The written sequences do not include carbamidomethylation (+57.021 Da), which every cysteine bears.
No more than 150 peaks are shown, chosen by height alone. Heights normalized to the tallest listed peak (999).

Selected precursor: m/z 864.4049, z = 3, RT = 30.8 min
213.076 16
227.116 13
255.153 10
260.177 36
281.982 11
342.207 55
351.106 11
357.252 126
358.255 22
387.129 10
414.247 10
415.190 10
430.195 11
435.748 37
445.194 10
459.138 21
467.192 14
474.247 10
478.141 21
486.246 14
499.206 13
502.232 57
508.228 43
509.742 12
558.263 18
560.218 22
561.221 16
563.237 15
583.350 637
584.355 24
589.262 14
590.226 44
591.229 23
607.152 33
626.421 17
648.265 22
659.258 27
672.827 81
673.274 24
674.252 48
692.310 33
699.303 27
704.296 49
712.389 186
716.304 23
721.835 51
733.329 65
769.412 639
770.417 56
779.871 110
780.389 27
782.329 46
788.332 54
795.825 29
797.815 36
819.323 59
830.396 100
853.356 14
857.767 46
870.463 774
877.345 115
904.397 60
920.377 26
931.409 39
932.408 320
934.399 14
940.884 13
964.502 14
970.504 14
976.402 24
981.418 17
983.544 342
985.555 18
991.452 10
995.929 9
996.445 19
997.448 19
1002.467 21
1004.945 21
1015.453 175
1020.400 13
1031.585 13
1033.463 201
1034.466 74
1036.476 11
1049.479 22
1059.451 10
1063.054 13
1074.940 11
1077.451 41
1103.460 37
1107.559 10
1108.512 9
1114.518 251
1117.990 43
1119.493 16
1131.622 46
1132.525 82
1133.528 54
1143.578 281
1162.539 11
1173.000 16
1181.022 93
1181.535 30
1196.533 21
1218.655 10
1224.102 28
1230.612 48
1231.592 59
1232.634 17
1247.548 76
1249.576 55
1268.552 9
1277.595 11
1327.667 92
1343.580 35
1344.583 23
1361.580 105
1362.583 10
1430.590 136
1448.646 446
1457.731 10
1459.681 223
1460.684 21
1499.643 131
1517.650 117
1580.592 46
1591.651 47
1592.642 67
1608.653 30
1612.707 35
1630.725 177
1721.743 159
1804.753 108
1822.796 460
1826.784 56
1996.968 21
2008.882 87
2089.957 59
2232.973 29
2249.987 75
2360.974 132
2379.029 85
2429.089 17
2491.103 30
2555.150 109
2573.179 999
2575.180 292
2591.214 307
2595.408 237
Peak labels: y_8 at 870.463, y_7 at 769.412, y_5 at 583.350, b_16 at 1822.796, b_13 at 1448.646, y_9 at 983.544, b_8 at 932.408, p at 2591.214, y_10 at 1143.578, b_10-18 at 1114.518, y_13 at 1459.681, b_9 at 1033.463, y_6 at 712.389, b_9-18 at 1015.453, b_15 at 1721.743, b_13-18 at 1430.590, y_3 at 357.252, y_14(2+) at 779.871, b_16-18 at 1804.753, b_12 at 1361.580, y_15(2+) at 830.396, y_21-18(2+) at 1181.022, b_18 at 2008.882, y_21 at 2379.029, b_10 at 1132.525, y_12(2+) at 672.827, b_11 at 1247.548, y_20 at 2249.987, b_9+i at 1034.466, b_14-17+i at 1592.642, b_7 at 819.323, y_19 at 2089.957, b_4 at 502.232, y_7+i at 770.417, b_3 at 342.207, b_10+i at 1133.528, y_13-17(2+) at 721.835, b_6 at 704.296, y_11 at 1230.612, b_14-17 at 1591.651, b_12-18 at 1343.580, b_14 at 1608.653, y_20-17 at 2232.973, y_5+i at 584.355, b_12-18+i at 1344.583, y_3+i at 358.255, y_13+i at 1460.684, b_5 at 589.262, y_19-18(2+) at 1036.476, internal-TVDN at 430.195, b_12+i at 1362.583, internal-DDLT at 445.194
Hits:
* VLECSDDLTVDNSCLTGEPEPLK: 99%
Molecular formula: C107H175N27O43S2; Error: +5.8 ppm; Bond coverage: 18 of 22; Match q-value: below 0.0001; Order not shown by the fragments: V1-L2, P19-E20, P21-K23

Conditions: Taxonomy: Phytophthora nicotianae. The proteins were cleaved with trypsin. Measured on timsTOF Pro.